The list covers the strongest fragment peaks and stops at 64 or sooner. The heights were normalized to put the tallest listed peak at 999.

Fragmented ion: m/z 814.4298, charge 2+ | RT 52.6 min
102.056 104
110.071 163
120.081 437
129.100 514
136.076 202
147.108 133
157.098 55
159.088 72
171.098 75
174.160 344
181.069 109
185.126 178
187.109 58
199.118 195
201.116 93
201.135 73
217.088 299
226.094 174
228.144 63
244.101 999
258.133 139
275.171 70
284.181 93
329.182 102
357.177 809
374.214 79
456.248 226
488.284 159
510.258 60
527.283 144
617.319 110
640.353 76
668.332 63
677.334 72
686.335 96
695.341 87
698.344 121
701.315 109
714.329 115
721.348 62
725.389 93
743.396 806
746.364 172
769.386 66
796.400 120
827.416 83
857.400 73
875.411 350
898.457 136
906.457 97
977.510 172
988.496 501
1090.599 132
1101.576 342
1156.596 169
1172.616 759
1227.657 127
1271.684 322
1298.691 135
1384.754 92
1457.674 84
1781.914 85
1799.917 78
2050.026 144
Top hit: NELVALLEEENVQK (high, 99%)
Mods: none
Monoisotopic mass: 1626.8465 Da
Share of listed intensity explained: 35%
Bonds covered: 9 of 13
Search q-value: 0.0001
Measured neutral mass: 1626.845 Da
Order not shown by the fragments: N1-L3, N11-V12, Q13-K14
Peaks accounted for:
102.06  imm(E)
275.17  y2
329.18  a3
357.18  b3
456.25  b4
488.28  y4
510.26  b5-NH3
527.28  b5
617.32  y5
746.36  y6
857.40  y7-H2O
875.41  y7
988.50  y8
1101.58  y9
1172.62  y10
1271.68  y11

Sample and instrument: Peptides were generated by digestion with trypsin.